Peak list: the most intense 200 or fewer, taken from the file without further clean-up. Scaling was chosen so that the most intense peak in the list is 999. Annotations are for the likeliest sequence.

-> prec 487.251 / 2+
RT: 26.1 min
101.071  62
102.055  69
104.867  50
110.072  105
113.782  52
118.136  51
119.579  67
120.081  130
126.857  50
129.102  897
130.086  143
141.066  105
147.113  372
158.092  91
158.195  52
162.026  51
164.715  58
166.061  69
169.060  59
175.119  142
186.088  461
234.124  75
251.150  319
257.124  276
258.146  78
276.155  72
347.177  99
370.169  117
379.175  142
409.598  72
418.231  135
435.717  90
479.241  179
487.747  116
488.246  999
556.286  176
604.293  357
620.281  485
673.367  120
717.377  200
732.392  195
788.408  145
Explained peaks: immonium E at 102.055 | y1-H2O at 129.102 | y1-NH3 at 130.086 | y1 at 147.113 | a2 at 158.092 | b2-NH3 at 169.060 | b2 at 186.088 | b3 at 257.124 | y2-H2O at 258.146 | y2 at 276.155 | y4 at 418.231 | y6 at 604.293 | y7 at 717.377 | y8 at 788.408
Candidate sequences:
- ANAIAN(+0.98)AAEK, high, 98%
Elemental formula: C40H68N12O16 | Bond coverage: 6 of 9 | Neutral mass: 972.487 Da | Residues whose order the peaks leave open: A1-N2, A5-N6

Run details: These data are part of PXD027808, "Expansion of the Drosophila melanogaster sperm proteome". Sample source (organism): Drosophila melanogaster. Recorded for this sample: strain: w1118; material: sperm from seminal vesicles; time: 7 days old; medium: cornmeal medium. Digestion of the proteins employed trypsin. What were the spectra measured on? Q Exactive.